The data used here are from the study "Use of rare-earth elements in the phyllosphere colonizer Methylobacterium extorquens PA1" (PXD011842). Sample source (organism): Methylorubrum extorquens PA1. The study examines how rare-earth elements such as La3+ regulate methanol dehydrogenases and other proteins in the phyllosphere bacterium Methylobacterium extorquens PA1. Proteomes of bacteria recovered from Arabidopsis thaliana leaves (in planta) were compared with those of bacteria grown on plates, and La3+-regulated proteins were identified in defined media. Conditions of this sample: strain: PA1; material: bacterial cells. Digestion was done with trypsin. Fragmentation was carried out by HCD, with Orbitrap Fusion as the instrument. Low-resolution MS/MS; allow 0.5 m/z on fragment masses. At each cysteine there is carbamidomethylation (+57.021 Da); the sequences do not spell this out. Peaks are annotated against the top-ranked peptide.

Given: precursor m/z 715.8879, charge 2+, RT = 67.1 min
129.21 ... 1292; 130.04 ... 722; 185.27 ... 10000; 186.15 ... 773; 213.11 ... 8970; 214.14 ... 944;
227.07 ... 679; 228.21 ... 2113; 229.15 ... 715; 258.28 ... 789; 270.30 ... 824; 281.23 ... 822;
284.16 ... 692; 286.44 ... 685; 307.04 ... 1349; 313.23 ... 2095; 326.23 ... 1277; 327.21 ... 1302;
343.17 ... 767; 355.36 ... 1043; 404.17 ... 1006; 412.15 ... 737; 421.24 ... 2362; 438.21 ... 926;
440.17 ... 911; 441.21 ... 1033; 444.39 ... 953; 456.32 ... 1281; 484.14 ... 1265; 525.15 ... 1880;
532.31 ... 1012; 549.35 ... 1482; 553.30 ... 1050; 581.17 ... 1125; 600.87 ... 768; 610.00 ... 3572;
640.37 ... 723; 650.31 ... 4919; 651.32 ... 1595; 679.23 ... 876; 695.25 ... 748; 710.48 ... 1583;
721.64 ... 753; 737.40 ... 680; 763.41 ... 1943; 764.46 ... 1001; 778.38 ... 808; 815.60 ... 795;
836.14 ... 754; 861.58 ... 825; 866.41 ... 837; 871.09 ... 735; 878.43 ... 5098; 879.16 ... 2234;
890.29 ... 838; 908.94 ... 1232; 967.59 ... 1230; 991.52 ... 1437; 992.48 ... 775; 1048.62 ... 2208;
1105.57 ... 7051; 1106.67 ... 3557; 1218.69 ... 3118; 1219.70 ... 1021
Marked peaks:
  307.04 y2 +CK
  421.24 y3 +N
  549.35 y4 +Q
  650.31 y5 +T
  763.41 y6 +I
  878.43 y7 +D
  991.52 y8 +L
  1048.62 y9 +G
  1105.57 y10 +G
  1218.69 y11 +I
  610.00 y11(2+)
  213.11 b2 +LV
  326.23 b3 +I
  129.21 y1-H2O
  404.17 y3-NH3
  532.31 y4-NH3
  600.87 y11-H2O(2+)
  185.27 a2
  355.36 a4
  640.37 a7
  553.30 y10(2+) or b6
  651.32 y5 iso1
  764.46 y6 iso1
  992.48 y8 iso1
  1106.67 y10 iso1
  1219.70 y11 iso1
Ranked matches:
  LVIGGLDITQNCK, confident, 99%
Calculated mass: 1429.7599 Da | Mass error: +0.9 ppm | Matched intensity: 64% | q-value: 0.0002 | Measured neutral mass: 1429.761 Da